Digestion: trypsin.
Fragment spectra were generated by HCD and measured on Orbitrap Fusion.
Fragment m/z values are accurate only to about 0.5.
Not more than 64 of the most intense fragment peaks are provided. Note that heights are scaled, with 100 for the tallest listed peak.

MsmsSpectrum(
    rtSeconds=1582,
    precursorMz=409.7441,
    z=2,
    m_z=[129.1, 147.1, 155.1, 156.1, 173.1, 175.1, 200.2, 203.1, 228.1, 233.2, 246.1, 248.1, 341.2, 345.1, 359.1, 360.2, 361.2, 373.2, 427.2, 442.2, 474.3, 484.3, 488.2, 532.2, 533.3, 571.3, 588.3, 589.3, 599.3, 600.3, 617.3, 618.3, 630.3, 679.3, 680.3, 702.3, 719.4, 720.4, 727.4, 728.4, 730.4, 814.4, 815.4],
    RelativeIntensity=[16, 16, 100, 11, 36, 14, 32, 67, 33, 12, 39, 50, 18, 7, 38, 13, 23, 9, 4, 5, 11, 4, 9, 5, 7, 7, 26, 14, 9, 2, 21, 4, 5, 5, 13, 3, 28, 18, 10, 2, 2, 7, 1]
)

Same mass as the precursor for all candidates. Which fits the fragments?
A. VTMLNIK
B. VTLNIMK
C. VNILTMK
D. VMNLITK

It's D: VMNLITK.

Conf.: confident, 99%
Matched peaks: y1 = 147.1, y2 = 248.1, y3 = 361.2, y4 = 474.3, y5 = 588.3, y6 = 719.4, b3 = 345.1, y1-18 = 129.1, y6-17 = 702.3, a2 = 203.1